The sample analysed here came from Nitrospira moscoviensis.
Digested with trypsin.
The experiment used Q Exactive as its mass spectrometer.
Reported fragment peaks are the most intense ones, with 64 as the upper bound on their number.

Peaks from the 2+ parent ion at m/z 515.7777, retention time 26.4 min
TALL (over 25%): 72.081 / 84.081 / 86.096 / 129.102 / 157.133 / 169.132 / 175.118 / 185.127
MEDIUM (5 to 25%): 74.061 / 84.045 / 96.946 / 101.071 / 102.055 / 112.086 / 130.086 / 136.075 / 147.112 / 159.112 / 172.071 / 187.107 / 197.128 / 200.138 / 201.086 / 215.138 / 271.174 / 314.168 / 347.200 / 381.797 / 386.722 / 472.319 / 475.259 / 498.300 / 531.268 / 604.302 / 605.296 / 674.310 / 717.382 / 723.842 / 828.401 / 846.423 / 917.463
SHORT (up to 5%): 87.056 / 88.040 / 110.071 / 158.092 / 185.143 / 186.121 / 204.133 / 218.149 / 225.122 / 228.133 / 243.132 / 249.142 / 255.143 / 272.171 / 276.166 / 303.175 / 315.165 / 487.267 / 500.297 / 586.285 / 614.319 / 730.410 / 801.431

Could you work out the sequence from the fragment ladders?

Precursor: m/z 515.7777; charge: 2+; neutral mass: 1029.541 Da.

y series, reading in from the C-terminus, initial value water plus a proton (19.018):
y1 175.118: +156.100 = R
y2 276.166: +101.048 = T
y3 347.200: +71.034 = A
y4 475.259: +128.059 = Q
y5 604.302: +129.043 = E
y6 717.382: +113.080 = L/I
y7 846.423: +129.041 = E
y8 917.463: +71.040 = A
How far from the last y ion to MH+? 113.09 = L/I

b ions, from the N-terminus, starting at a proton (1.007):
b2 185.127: +184.120 = a gap, perhaps A + L/I
b3 314.168: +129.041 = E

The peptide in the match is LAELEQATR, at 1029.545 Da by calculation. Telling L from I takes more than these masses.

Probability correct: 0.99
Matched peaks: 175.118 -> y1, 276.166 -> y2, 347.200 -> y3, 475.259 -> y4, 604.302 -> y5, 717.382 -> y6, 846.423 -> y7, 917.463 -> y8, 185.127 -> b2, 314.168 -> b3, 158.092 -> y1-NH3, 586.285 -> y5-H2O, 157.133 -> a2, 201.086 -> AE internal, 215.138 -> EL-CO internal, 225.122 -> EL-H2O internal, 243.132 -> EL internal, 74.061 -> immonium T, 84.045 -> immonium E-H2O, 86.096 -> immonium L/I, 101.071 -> immonium Q, 102.055 -> immonium E, 112.086 -> immonium R-NH3